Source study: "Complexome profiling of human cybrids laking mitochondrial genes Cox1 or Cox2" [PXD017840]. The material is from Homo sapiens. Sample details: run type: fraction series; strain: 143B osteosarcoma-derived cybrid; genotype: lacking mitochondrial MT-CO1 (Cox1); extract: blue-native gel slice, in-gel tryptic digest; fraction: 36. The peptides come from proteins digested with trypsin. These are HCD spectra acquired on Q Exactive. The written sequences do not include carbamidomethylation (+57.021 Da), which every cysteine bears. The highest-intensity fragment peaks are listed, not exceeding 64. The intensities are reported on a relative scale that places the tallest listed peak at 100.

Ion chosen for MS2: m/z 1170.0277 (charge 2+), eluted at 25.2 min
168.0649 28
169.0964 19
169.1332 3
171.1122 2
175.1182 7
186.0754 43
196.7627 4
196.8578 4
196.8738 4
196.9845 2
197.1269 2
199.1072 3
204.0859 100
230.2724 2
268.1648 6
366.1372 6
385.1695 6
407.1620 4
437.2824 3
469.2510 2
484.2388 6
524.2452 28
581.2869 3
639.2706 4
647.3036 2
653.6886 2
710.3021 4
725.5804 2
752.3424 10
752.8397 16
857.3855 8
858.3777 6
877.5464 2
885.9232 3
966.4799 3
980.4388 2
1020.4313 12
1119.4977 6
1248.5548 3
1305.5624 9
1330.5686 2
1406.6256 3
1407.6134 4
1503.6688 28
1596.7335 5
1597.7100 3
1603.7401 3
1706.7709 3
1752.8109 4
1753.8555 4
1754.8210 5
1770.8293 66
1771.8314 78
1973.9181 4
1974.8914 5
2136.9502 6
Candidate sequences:
- APVPTGEVYFADSFDR + O-linked sugar of composition HexNAc2Hex1 (+568.212 Da) (site open) 90%
Ions assigned: 168.0649 HexNAc-2H2O oxonium | 169.0964 b2 | 169.1332 internal PV-CO | 171.1122 internal PT-CO | 175.1182 y1 | 186.0754 HexNAc-H2O oxonium | 197.1269 internal PV | 199.1072 internal PT | 204.0859 HexNAc oxonium | 268.1648 b3 | 366.1372 HexHexNAc oxonium | 385.1695 internal PTGE | 484.2388 internal PTGEV | 524.2452 y4 | 581.2869 internal PVPTGE | 639.2706 y5 | 647.3036 internal PTGEVY | 710.3021 y6 | 752.3424 y13^2 | 752.8397 y13^2 iso1 | 857.3855 y7 | 885.9232 Y0^2 | 1020.4313 y8 | 1119.4977 y9 | 1248.5548 y10 | 1305.5624 y11 | 1406.6256 y12 | 1503.6688 y13 | 1596.7335 b15 | 1770.8293 Y0 | 1771.8314 Y0 iso1 | 1973.9181 Y1